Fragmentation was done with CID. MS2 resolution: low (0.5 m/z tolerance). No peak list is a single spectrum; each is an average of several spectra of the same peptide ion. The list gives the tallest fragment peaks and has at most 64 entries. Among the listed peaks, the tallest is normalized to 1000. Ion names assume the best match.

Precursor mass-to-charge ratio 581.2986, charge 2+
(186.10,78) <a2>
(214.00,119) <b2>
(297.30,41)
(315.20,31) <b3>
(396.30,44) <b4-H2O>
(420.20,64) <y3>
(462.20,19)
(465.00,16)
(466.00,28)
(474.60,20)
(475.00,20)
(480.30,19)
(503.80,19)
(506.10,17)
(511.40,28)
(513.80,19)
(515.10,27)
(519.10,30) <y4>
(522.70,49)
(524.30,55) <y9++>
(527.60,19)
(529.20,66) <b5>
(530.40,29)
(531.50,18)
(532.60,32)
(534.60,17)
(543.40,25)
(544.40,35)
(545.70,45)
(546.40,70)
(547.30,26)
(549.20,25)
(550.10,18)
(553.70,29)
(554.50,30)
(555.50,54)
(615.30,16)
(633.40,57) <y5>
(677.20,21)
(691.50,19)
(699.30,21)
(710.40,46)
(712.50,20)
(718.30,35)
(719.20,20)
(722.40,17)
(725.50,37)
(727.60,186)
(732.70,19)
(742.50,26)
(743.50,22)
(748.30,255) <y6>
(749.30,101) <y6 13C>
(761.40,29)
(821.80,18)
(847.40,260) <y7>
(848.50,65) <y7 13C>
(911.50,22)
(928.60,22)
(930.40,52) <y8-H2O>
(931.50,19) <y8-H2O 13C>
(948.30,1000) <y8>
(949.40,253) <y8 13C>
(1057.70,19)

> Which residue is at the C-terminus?
Lysine, i.e. K.

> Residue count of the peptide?
Number of residues: 10.

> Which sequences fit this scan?
NVTVDNVWSK
Est. probability: 99%

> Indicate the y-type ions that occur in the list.
y3, y4, y5, y6, y7, y8 and y9.